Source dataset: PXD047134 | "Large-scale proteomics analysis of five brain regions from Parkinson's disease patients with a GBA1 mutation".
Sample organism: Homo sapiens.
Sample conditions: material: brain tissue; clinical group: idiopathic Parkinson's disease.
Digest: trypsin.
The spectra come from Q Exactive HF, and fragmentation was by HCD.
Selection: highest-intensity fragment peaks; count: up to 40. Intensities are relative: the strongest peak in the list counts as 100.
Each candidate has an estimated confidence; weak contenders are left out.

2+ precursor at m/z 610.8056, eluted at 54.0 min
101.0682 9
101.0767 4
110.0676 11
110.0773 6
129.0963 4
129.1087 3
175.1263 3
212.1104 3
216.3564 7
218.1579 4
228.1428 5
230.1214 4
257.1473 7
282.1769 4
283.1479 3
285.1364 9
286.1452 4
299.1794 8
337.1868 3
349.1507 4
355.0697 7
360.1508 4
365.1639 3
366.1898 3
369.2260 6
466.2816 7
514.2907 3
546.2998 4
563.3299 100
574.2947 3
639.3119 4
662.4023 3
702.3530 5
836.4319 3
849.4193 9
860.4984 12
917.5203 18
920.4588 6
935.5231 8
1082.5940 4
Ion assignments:
- 574.29: y5
- 702.35: y6
- 849.42: y7
- 920.46: y8
Interpretation: AASAAFQENVGR (very likely)
Mods: none | Chemical formula: C51H81N17O18 | Theoretical neutral mass: 1219.5945 Da | Mass error: +1.7 ppm | Intensity explained: 7% | Taxon: Homo sapiens | Residues the ladder does not order: A1-A4, E8-R12